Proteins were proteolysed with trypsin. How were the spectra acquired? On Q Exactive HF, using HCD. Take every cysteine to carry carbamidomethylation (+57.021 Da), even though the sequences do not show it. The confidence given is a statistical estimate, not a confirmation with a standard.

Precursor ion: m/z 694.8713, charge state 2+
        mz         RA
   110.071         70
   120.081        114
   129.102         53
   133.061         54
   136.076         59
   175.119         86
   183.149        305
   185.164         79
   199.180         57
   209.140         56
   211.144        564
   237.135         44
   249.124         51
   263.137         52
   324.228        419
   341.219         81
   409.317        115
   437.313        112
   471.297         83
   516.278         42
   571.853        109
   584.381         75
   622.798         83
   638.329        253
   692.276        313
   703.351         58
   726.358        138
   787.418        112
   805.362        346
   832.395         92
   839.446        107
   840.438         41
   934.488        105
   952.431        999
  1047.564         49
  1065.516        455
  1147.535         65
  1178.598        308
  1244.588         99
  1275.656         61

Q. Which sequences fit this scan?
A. LPLIFICENNR
Estimated confidence: 0.99

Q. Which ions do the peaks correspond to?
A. 120.081 imm(F), 175.119 y(1), 183.149 a(2), 211.144 b(2), 324.228 b(3), 409.317 a(4), 437.313 b(4), 471.297 PLIF internal, 584.381 b(5), 638.329 y(10)++, 692.276 y(5), 805.362 y(6), 952.431 y(7), 1065.516 y(8), 1178.598 y(9), 1275.656 y(10)
Likely also present: HVINFDLPSDIEEYVHR (3+, m/z 695.01): 237.135 b(2), 703.351 y(5), 726.358 b(6), 832.395 y(6), 839.446 b(7), 1147.535 y(9), 1244.588 y(10)